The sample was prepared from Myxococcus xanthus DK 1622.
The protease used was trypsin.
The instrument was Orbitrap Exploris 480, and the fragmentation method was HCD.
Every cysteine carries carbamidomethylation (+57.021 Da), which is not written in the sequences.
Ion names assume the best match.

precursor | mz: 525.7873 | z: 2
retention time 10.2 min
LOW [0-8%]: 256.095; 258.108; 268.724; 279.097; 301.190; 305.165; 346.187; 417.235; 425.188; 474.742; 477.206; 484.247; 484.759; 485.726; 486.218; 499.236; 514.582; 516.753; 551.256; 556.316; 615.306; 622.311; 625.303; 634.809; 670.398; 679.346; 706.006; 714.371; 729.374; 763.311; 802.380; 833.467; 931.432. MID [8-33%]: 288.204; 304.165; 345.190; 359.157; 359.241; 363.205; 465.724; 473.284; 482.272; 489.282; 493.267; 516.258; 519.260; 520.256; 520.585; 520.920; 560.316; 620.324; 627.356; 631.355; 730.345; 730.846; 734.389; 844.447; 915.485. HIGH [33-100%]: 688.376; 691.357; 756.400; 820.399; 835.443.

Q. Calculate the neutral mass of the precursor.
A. Computed: 1049.560 Da. Method: (m/z − 1.00728) × 2.

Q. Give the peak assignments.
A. [(345.190, "b3-H2O"), (363.205, "b3"), (482.272, "y10^2+"), (489.282, "y5"), (560.316, "y6"), (631.355, "y7"), (688.376, "y8"), (835.443, "y9")]

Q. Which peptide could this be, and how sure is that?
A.
- SKFGAASGVAR, confident, 99%
Probable second peptide in the scan: TQEAM(+15.99)NAIR/2 at m/z 525.25, with y2 288.204, b3 359.157, y3 359.241, y4 473.284, y5 620.324, y6 691.357, y7 820.399